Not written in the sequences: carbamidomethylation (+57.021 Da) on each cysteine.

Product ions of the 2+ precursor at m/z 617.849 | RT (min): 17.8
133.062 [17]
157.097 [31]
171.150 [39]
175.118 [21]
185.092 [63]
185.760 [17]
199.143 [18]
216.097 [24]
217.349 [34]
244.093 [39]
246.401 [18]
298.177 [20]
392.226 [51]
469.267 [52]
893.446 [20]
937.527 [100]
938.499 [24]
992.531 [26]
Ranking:
1. SPLPGPGAQAAIR (confidence 90%)
Chemical formula: C54H91N17O16 | Intensity explained: 55% | Cleavages seen: 4 of 12 | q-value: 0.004 | From protein: 40S ribosomal protein S14 (H312_03417, A0A059EWV8) | Position in protein: 90-102 | Organism: Anncaliia algerae | Neutral mass: 1233.683 Da | Stretches of unproven order: S1-P2, P4-G5, P6-I12
Fragment ions: 175.118 is y1+ | 392.226 is y8++ | 937.527 is y10+ | 469.267 is y10++ | 185.092 is b2+ | 298.177 is b3+ | 157.097 is a2+

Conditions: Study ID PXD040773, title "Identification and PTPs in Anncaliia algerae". The sample was prepared from Anncaliia algerae. The study sought new polar tube proteins of the microsporidian Anncaliia algerae. Polar tubes were purified from germinated spores, and their proteins were extracted in three ways (total extract, SDS extract, and sequential SDS then DTT extract) and identified by LC-MS/MS. Sample conditions: material: purified polar tubes from germinated spores; extract: sequential extract: 2.5% SDS, then 2.5% SDS with 100 mM DTT. Protease for the digest: trypsin. Instrument and fragmentation method: Q Exactive HF, HCD.